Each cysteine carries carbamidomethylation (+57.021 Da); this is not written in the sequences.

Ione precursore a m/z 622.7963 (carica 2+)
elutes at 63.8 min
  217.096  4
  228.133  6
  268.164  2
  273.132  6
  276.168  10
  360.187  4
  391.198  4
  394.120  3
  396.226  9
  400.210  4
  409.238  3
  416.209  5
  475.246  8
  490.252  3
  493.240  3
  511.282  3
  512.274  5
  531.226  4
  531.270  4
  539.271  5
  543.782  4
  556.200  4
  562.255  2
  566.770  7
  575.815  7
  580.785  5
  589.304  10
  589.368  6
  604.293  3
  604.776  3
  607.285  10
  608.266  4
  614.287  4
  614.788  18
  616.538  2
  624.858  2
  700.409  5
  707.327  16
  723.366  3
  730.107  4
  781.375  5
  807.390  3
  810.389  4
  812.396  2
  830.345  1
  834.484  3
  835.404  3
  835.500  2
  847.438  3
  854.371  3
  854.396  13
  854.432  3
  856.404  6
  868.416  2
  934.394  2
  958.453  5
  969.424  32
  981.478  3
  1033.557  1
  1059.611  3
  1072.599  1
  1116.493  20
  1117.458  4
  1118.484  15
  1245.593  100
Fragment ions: 475.246 (y3); 707.327 (y5); 854.396 (y6); 969.424 (y7); 1116.493 (y8); 276.168 (b2); 391.198 (b3); 614.287 (p-17^2)
Leading candidate: KFDFTMNWR
Estimated probability: 99%
Modified residues: none | Precursor error: -2.2 ppm | Matched intensity: 24% | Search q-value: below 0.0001 | Stretches of unproven order: T5-M6, N7-R9

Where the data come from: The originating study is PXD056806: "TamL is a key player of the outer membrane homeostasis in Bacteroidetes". The sample analysed here came from Flavobacterium johnsoniae. Recorded for this sample: medium: CYE medium. The digest was prepared with trypsin. Instrument | timsTOF Pro.